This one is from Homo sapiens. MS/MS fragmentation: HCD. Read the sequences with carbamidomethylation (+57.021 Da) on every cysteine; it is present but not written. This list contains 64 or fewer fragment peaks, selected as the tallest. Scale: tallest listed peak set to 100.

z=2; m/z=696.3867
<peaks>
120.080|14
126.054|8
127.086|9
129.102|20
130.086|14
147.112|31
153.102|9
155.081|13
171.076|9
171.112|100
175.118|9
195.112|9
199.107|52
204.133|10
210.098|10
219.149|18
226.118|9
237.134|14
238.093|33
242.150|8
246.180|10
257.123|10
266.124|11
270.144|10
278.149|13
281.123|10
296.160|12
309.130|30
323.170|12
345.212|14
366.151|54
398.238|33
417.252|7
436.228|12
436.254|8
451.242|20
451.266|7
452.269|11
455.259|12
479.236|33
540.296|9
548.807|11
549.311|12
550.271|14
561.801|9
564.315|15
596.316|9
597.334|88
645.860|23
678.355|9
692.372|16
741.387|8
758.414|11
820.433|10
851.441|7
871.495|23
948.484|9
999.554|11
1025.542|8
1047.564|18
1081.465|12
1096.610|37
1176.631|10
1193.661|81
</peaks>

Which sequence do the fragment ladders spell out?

The neutral mass is 1390.759 Da for the 2+ precursor at m/z 696.3867.

y series, read from the C-terminus, beginning at water plus a proton (19.018):
y1 147.112: +128.094 = K
y2 246.180: +99.068 = V
y 758.414: +512.234 = a stretch that the mass alone does not identify
y 871.495: +113.081 = L/I
y 999.554: +128.059 = Q
y 1096.610: +97.056 = P
y 1193.661: +97.051 = P
From the final y ion to the whole peptide (MH+): 198.11 = a gap that fits P + T (order open)

Here is the b series, read from the N-terminus and starting from a proton (1.007):
b2 199.107: +198.100 = a gap that fits P + T (order open)
b3 296.160: +97.053 = P

Sequence with mass gaps: {198.100}PPQL{512.234}VK. L stands for leucine or isoleucine, which have the same mass.

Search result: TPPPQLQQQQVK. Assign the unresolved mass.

TP accounts for the 198.100 gap (calc. 198.100).
QQQQ accounts for the 512.234 gap (calc. 512.234).
Peptide mass: 1390.757 Da (calculated).

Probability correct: 99%
Ion assignments: y1-H2O (129.102); y1-NH3 (130.086); y1 (147.112); a2 (171.112); internal-PP (195.112); b2 (199.107); internal-PQ (226.118); internal-QL (242.150); y2 (246.180); internal-QQ (257.123); b3-H2O (278.149); b3 (296.160); internal-PPQ (323.170); y7++ (436.254); y9-NH3++ (540.296); y9++ (548.807); y9++ isotope (549.311); internal-PPQLQ (564.315); y10++ (597.334); y11++ (645.860); internal-PPQLQQ (692.372); y6-NH3 (741.387); y6 (758.414); y7 (871.495); y8 (999.554); y9 (1096.610); y10-NH3 (1176.631); y10 (1193.661)